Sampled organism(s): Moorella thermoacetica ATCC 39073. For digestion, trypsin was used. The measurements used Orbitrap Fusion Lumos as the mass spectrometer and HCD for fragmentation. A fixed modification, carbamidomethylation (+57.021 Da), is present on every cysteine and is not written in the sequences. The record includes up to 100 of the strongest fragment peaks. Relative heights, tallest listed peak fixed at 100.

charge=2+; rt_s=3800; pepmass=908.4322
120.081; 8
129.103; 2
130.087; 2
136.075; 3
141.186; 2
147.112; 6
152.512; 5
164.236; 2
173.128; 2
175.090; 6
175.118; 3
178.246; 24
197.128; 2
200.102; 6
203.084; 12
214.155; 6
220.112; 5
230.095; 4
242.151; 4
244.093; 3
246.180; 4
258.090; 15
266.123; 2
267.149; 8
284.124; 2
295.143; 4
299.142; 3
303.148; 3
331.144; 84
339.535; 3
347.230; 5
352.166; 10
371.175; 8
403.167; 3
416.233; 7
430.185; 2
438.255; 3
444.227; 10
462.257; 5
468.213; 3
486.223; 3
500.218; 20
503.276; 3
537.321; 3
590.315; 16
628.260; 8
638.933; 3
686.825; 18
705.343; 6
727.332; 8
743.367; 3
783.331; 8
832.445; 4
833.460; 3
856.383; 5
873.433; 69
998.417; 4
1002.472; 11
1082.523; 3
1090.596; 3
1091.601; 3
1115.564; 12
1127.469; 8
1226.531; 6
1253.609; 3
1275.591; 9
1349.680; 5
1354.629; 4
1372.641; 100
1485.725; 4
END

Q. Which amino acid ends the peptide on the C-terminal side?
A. That is lysine (K).

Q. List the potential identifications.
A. MAQIPCLEPADSQEVK
P(correct): 99%

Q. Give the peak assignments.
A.
129.103 y_1-H2O
130.087 y_1-NH3
147.112 y_1
175.090 a_2
200.102 internal AQ
203.084 b_2
214.155 internal QI-CO
230.095 internal PC-CO
242.151 internal QI
246.180 y_2
258.090 internal PC
284.124 internal PAD
303.148 a_3
331.144 b_3
371.175 internal IPC
403.167 internal CLE
416.233 a_4
444.227 b_4
500.218 internal PCLE
503.276 y_4
590.315 y_5
628.260 internal PADSQE
686.825 y_12++
705.343 y_6
743.367 y_13++
873.433 y_8
1002.472 y_9
1115.564 y_10
1275.591 y_11
1354.629 y_12-H2O
1372.641 y_12
1485.725 y_13

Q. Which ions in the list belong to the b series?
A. b2, b3 and b4.